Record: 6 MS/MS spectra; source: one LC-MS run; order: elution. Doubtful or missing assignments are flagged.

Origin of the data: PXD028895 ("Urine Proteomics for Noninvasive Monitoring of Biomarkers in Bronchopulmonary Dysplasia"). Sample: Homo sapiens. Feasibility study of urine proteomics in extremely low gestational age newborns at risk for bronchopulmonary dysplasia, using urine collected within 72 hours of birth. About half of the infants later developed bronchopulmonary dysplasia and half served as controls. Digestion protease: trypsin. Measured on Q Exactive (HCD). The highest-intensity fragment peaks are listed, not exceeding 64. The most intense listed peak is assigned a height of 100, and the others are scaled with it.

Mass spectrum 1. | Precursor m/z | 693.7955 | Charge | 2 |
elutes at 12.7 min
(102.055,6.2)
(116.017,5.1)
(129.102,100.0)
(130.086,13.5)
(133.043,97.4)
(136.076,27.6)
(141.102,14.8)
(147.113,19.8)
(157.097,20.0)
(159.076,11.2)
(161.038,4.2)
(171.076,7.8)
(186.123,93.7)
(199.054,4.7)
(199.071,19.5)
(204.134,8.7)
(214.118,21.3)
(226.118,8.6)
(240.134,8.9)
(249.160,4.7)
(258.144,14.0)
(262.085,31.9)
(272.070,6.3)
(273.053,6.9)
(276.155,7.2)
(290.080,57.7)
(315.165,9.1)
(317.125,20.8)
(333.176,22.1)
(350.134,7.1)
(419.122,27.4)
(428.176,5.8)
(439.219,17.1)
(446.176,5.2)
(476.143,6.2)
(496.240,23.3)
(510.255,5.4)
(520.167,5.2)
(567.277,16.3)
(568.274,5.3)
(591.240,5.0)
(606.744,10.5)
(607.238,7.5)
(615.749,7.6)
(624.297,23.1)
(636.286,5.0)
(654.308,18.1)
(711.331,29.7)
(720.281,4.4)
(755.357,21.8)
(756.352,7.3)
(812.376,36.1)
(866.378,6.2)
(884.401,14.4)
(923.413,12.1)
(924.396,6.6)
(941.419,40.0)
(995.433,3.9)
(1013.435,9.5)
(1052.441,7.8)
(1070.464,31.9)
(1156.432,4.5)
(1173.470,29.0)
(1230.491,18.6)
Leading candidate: GVC[Carbamidomethyl]EETSGAYE[Carbamidomethyl]K
Reliability: 45%
Alternative assignments: GVC[Carbamidomethyl]EE[Carbamidomethyl]TSGAYEK (25%)
Same sequence; the site is what is uncertain.
Fragment matches (first sequence):
y1	147.11
y2	333.18
y3	496.24
y4	567.28
y5	624.30
y6	711.33
y7	812.38
y8	941.42
y9	1070.46
y10	1230.49
y10^2+	615.75
b2	157.10
b3	317.13
y1-17	130.09
y2-18	315.17
y8-18	923.41
y8-17	924.40
y10-18^2+	606.74
y10-17^2+	607.24
a2	129.10
int C[Carbamidomethyl]E-28	262.09
int C[Carbamidomethyl]E-18	272.07
int C[Carbamidomethyl]E	290.08
int YE[Carbamidomethyl]	350.13
int C[Carbamidomethyl]EE	419.12
int C[Carbamidomethyl]EET	520.17
imm(E)	102.06
imm(C(cam))	133.04
imm(Y)	136.08

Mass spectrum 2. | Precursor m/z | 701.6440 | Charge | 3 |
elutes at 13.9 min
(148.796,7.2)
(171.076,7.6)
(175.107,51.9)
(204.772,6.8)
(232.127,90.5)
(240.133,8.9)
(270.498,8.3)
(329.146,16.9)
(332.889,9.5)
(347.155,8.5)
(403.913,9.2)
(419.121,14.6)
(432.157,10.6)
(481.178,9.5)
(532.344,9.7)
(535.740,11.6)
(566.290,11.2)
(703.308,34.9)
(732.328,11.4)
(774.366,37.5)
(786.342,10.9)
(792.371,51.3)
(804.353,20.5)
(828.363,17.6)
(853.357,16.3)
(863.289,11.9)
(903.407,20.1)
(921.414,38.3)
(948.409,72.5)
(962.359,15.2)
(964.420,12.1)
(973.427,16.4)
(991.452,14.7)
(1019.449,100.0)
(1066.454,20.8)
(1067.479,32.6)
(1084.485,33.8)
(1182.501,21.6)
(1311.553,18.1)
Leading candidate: unassigned

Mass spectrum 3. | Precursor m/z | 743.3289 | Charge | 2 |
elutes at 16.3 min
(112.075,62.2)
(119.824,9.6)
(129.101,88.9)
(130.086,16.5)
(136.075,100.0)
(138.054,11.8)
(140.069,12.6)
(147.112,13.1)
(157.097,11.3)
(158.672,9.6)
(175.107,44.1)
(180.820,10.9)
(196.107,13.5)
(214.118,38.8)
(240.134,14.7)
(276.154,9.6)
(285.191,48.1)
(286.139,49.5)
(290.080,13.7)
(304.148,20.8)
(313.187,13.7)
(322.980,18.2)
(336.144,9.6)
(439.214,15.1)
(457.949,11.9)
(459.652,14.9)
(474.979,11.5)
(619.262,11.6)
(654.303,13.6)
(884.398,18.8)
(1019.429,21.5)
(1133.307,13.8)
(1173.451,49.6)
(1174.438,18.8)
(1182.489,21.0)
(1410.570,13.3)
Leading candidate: [Formyl]-KGVC[Carbamidomethyl]EETSGAYEK
Reliability: 70%
Alternative assignments: K[Formyl]GVC[Carbamidomethyl]EETSGAYEK (20%)
Same sequence; the site is what is uncertain.
Fragment matches (first sequence):
y1	147.11
y2	276.15
y3	439.21
y6	654.30
y8	884.40
y10	1173.45
b1	157.10
b2	214.12
b3	313.19
y1-17	130.09
b2-18	196.11
a1	129.10
a3	285.19
int C[Carbamidomethyl]E	290.08
imm(Y)	136.08

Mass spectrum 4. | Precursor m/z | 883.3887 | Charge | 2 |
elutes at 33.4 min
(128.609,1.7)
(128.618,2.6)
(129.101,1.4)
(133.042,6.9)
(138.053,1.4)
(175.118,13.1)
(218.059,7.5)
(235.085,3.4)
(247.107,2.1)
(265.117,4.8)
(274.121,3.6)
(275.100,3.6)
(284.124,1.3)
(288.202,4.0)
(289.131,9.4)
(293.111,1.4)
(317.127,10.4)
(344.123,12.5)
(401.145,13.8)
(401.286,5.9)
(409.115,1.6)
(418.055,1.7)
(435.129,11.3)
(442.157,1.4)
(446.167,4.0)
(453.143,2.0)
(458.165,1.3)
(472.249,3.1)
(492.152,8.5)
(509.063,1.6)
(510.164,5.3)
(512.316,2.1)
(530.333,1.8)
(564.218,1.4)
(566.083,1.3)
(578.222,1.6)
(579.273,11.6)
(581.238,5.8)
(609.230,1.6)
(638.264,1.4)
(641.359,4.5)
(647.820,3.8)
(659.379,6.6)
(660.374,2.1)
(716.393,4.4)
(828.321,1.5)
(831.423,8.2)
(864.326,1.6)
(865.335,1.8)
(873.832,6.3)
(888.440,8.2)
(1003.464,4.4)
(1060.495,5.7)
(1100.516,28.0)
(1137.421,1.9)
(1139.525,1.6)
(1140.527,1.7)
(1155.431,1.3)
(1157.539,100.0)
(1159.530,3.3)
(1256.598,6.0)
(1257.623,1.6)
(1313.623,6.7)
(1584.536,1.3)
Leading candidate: EYC[Carbamidomethyl]GVPGDGD[Carbamidomethyl]EELLR
Reliability: 45%
Alternative assignments: EYC[Carbamidomethyl]GVPGDGDE[Carbamidomethyl]ELLR (25%)
Same sequence; the site is what is uncertain.
Fragment matches (first sequence):
y1	175.12
y2	288.20
y3	401.29
y4	530.33
y6	831.42
y7	888.44
y8	1003.46
y9	1060.50
y10	1157.54
y10^2+	579.27
y11	1256.60
y12	1313.62
b2	293.11
b3	453.14
b4	510.16
b5	609.23
y4-18	512.32
y5-18	641.36
y10-18	1139.53
b2-18	275.10
b3-18	435.13
b4-18	492.15
a2	265.12
a5	581.24
int C[Carbamidomethyl]G	218.06
int C[Carbamidomethyl]GV	317.13
imm(C(cam))	133.04
y10-18 isotope	1140.53

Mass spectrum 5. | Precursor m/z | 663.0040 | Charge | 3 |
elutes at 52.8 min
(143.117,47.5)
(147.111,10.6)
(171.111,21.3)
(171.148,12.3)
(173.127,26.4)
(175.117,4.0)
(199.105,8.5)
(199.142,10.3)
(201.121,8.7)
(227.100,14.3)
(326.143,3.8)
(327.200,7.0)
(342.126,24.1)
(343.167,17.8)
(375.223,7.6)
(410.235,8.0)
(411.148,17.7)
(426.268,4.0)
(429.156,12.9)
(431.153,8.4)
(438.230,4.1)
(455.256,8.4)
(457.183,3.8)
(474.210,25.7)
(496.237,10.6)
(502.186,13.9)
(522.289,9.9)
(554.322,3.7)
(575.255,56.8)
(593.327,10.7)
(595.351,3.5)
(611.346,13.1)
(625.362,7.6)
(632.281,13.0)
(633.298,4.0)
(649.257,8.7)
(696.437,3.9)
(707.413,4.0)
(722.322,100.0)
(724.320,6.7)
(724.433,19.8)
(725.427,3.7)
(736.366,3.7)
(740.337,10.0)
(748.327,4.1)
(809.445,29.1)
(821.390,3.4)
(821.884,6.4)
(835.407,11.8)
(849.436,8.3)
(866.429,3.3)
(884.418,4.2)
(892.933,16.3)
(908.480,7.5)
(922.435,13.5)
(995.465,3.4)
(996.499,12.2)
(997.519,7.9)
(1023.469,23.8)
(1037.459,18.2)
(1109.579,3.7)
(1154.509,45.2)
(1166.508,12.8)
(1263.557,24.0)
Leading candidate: VVAQGVGIPEDSIFTMAD[Dehydrated]R
Reliability: 85%
Fragment matches:
y1	175.12
y3	343.17
y4	474.21
y5	575.26
y6	722.32
y7	835.41
y8	922.44
y9	1037.46
y10	1166.51
y11	1263.56
y11^2+	632.28
b2	199.14
b5	455.26
b6	554.32
b7	611.35
b8	724.43
y3-17	326.14
y4-17	457.18
b5-17	438.23
b7-18	593.33
a2	171.15
a8	696.44
int VA-28	143.12
int VA	171.11
int SI-28	173.13
int PE-28	199.11
int SI	201.12
int PE	227.10
int GVGI	327.20
int PED	342.13
int PEDS	429.16

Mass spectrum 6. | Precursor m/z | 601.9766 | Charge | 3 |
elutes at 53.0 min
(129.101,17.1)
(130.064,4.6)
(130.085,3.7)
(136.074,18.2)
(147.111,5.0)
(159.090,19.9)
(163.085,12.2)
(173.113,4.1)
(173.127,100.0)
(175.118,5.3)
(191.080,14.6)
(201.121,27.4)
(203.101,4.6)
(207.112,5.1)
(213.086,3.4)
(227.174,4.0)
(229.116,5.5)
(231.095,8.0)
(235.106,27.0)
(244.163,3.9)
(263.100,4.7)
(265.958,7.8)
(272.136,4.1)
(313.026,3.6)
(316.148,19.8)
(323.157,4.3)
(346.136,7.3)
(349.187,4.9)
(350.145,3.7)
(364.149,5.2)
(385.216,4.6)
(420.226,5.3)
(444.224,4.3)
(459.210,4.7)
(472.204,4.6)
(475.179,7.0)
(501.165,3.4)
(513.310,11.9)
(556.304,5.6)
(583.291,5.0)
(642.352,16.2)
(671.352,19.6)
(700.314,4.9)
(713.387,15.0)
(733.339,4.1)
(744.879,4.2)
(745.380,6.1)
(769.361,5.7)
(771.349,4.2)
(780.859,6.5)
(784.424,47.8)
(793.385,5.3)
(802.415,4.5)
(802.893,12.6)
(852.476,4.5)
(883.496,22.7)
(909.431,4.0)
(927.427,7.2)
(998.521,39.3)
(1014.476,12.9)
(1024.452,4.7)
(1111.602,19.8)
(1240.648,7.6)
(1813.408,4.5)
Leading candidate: SLDFTELDVAAEKID[Dehydrated]R
Reliability: 90%
Fragment matches:
y1	175.12
y2	272.14
y3	385.22
y4	513.31
y5	642.35
y6	713.39
y7	784.42
y8	883.50
y9	998.52
y10	1111.60
y10^2+	556.30
y11	1240.65
y12^2+	671.35
y13^2+	744.88
b2	201.12
b3	316.15
y14-18^2+	793.39
a2	173.13
int TE-28	203.10
int TE-18	213.09
int LD	229.12
int TE	231.10
int DF-28	235.11
int DF	263.10
int DFT-18	346.14
int DFT	364.15
y13^2+ isotope	745.38